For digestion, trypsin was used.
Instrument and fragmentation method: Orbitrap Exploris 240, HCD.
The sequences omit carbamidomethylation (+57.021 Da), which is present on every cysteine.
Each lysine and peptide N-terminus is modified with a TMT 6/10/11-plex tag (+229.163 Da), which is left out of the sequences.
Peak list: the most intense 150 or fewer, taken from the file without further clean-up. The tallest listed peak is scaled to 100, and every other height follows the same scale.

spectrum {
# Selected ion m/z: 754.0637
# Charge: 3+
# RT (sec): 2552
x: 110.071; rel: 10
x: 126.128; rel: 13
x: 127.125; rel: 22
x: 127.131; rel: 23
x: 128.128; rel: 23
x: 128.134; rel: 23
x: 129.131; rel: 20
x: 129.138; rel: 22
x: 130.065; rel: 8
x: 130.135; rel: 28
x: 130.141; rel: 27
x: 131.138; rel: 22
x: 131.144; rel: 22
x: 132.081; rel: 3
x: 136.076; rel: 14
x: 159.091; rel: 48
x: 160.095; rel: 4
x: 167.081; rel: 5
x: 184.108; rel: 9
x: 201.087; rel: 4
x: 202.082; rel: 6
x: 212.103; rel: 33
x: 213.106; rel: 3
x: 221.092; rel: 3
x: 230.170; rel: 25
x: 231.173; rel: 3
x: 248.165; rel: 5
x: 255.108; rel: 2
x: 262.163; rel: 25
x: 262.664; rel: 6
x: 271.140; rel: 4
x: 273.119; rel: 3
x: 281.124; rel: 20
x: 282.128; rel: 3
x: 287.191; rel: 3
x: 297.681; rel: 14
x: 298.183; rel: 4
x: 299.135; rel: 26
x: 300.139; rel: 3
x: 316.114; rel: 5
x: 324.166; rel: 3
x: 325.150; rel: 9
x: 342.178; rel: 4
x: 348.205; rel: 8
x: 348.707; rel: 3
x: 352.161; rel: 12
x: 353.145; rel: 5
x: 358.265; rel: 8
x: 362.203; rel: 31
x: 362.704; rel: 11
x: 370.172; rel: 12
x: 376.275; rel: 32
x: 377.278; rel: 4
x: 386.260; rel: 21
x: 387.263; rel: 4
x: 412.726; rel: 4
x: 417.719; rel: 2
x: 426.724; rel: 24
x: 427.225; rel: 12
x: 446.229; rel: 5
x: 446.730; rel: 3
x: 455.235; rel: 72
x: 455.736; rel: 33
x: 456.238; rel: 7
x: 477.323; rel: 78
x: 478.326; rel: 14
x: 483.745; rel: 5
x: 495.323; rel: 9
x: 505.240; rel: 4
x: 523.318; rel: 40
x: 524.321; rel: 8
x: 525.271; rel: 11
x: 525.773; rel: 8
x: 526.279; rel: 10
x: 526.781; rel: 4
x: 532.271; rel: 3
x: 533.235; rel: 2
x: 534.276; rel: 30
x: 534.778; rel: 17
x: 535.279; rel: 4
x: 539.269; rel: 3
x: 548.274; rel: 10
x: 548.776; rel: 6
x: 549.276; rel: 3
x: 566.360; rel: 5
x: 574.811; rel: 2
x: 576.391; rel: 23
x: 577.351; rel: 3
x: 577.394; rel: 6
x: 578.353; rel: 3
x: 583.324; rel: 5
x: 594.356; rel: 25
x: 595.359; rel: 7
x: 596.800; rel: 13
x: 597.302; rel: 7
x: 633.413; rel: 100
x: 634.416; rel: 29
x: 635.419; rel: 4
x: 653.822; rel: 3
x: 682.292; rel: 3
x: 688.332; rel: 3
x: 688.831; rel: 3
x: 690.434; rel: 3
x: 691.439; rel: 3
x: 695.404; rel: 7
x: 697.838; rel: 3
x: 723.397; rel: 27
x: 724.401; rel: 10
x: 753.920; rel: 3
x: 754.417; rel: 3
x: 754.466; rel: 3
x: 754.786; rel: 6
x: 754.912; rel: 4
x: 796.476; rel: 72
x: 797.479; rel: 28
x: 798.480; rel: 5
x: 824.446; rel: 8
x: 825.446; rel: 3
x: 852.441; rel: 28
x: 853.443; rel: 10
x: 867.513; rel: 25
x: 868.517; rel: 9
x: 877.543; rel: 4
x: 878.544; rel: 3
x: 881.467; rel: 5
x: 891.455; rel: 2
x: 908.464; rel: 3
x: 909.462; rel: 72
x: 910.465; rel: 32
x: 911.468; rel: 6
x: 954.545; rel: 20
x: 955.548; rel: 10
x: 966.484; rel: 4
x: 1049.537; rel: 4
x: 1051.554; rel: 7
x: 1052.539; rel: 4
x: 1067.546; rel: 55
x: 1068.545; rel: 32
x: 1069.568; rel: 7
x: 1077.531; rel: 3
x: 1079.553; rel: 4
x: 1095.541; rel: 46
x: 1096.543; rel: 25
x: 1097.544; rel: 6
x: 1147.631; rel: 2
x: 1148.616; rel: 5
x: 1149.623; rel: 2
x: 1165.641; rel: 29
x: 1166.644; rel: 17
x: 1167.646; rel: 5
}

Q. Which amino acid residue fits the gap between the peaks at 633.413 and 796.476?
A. Measured gap 163.063 versus residue mass 163.063: a match to tyrosine (Y).

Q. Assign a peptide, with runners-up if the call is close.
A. GVHAEEGWPNSAYGVTK
ID confidence: almost certain

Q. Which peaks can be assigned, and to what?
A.
110.07  H immonium
126.13  reporter
127.13  reporter
127.13  reporter
128.13  reporter
128.13  reporter
129.13  reporter
129.14  reporter
130.14  reporter
130.14  reporter
131.14  reporter
131.14  reporter
136.08  Y immonium
159.09  W immonium
160.10  W immonium+i
184.11  int(PN-CO)
201.09  int(AE)
202.08  int(NS)
212.10  int(PN)
213.11  int(PN)+i
221.09  int(YG)
230.17  whole tag
231.17  whole tag+i
255.11  int(NSA-H2O)
262.16  b3^2
262.66  b3^2+i
273.12  int(NSA)
281.12  int(PNS-H2O)
282.13  int(PNS-H2O)+i
287.19  b1
297.68  b4^2
298.18  b4^2+i
299.14  int(PNS)
300.14  int(PNS)+i
316.11  int(EEG)
358.27  a2
362.20  b5^2
362.70  b5^2+i
370.17  int(PNSA)
376.28  y1
377.28  y1+i
386.26  b2
387.26  b2+i
417.72  b6-H2O^2
426.72  b6^2
427.23  b6^2+i
446.23  b7-H2O^2
446.73  b7-H2O^2+i
455.24  b7^2
455.74  b7^2+i
456.24  b7^2+2i
477.32  y2
478.33  y2+i
495.32  a3
523.32  b3
524.32  b3+i
533.24  int(PNSAY)
539.27  b8-H2O^2
548.27  b8^2
548.78  b8^2+i
549.28  b8^2+2i
566.36  a4
574.81  y9-NH3^2
576.39  y3
577.39  y3+i
583.32  y9^2
594.36  b4
595.36  b4+i
596.80  b9^2
597.30  b9^2+i
633.41  y4
634.42  y4+i
635.42  y4+2i
653.82  b10^2
688.33  b11-H2O^2
688.83  b11-H2O^2+i
695.40  a5
723.40  b5
724.40  b5+i
796.48  y5
797.48  y5+i
798.48  y5+2i
824.45  a6
825.45  a6+i
852.44  b6
853.44  b6+i
867.51  y6
868.52  y6+i
881.47  a7
891.46  b7-H2O
909.46  b7
910.47  b7+i
911.47  b7+2i
954.55  y7
955.55  y7+i
1051.55  y8-NH3
1067.55  a8
1068.55  a8+i
1077.53  b8-H2O
1095.54  b8
1096.54  b8+i
1097.54  b8+2i
1147.63  y9-H2O
1148.62  y9-NH3
1149.62  y9-NH3+i
1165.64  y9
1166.64  y9+i
1167.65  y9+2i

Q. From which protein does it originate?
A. Carbonyl reductase [NADPH] 1 (Cbr1, P48758), residues 182 to 198.

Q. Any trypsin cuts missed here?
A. Zero missed sites.